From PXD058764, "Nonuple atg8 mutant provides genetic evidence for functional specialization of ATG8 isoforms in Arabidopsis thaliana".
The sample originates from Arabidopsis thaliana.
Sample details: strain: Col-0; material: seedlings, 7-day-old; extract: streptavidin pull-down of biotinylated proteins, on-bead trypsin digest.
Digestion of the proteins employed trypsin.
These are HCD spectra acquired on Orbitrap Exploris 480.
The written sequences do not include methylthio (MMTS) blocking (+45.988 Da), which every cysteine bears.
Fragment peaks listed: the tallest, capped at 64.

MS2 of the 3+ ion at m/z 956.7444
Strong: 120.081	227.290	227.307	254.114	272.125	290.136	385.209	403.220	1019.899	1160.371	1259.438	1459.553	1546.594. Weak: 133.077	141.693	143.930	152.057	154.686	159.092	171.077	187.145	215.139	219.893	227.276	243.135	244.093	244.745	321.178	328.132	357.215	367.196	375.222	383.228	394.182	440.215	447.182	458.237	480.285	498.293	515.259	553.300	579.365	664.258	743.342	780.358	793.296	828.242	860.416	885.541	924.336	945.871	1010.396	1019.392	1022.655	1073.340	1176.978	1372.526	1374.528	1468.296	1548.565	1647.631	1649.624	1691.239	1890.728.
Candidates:
1. STTLIESVFGGETSSIVSCMECGHSSK (confidence 99%)
Modified residues: only the fixed ones | Cleavages seen: 18 of 26 | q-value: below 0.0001 | Neutral mass: 2867.211 Da | Order not shown by the fragments: S1-T3, E6-V8, G10-E12, S25-K27
Fragment ions:
| m/z | ion |
|---|---|
| 1160.371 | y10 |
| 272.125 | b3-H2O |
| 1259.438 | y11 |
| 385.209 | b4-H2O |
| 403.220 | b4 |
| 290.136 | b3 |
| 1459.553 | y13 |
| 120.081 | immonium F |
| 1546.594 | y14 |
| 1073.340 | y9 |
| 1372.526 | y12 |
| 1647.631 | y15 |
| 321.178 | y3 |
| 945.871 | y18++ |
| 171.077 | b2-H2O |
| 1890.728 | y18 |
| 793.296 | y7 |
| 664.258 | y6 |
| 187.145 | internal-TL-CO |
| 498.293 | b5-H2O |
| 515.259 | y5 |
| 215.139 | internal-TL |
| 1010.396 | y19-H2O++ |
| 924.336 | y8 |
| 243.135 | internal-IE |
| 375.222 | a4 |
| 458.237 | y4 |
| 1176.978 | y22++ |
| 1019.392 | y19++ |
| 244.093 | internal-GGE |